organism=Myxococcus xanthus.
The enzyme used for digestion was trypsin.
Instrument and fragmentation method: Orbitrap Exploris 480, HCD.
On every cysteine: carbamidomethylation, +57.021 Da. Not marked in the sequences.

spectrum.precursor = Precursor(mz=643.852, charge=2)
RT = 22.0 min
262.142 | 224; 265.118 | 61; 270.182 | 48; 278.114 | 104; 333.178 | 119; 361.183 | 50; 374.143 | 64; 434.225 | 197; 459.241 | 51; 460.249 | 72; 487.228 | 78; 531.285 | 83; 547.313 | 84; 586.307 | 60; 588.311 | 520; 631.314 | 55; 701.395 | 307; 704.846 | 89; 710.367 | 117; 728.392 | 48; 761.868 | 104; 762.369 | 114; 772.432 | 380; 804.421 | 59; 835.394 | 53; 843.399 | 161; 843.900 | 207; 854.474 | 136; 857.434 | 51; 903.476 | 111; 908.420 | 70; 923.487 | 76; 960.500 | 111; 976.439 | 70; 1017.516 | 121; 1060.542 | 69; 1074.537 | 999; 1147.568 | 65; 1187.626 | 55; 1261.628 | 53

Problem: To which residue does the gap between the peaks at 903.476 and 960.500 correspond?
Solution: That is a gap of 57.024, so it matches glycine (G) (residue mass 57.021).

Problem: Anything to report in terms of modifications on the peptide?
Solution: No reportable modification.

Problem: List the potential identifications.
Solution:
  VLGGGMAIGAVADR - fairly confident

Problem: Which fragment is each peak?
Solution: 270.182 b3, 361.183 y3, 460.249 y4, 531.285 y5, 586.307 b7, 588.311 y6, 701.395 y7, 772.432 y8, 903.476 y9, 960.500 y10, 1017.516 y11, 1074.537 y12, 1187.626 y13